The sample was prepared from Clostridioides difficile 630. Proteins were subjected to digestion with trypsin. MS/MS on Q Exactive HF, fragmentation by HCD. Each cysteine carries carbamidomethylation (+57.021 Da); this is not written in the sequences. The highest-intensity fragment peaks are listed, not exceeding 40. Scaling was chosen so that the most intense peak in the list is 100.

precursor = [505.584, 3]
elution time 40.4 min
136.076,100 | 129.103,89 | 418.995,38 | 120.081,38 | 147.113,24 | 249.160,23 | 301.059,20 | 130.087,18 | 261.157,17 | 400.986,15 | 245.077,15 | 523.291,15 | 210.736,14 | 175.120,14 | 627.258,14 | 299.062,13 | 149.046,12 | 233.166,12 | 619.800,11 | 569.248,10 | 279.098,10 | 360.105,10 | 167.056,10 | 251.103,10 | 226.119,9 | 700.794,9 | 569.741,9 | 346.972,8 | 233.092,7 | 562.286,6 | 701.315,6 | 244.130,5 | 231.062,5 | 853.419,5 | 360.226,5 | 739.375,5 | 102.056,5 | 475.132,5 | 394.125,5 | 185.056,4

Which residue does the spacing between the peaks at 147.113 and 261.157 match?
A gap of 114.044 fits asparagine (N), residue mass 114.043.

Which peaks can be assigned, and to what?
147.11: y1 +K, 261.16: y2 +N, 360.23: y3 +V, 523.29: y4 +Y, 562.29: y9++, 619.80: y10++ +D, 129.10: y1-H2O, 130.09: y1-NH3, 244.13: y2-NH3, 249.16: a2, 360.11: DDE internal, 394.13: YDD internal, 475.13: DDED internal, 102.06: E immonium, 136.08: Y immonium

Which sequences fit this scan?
{"IYDDEDLKYVNK": "99%"}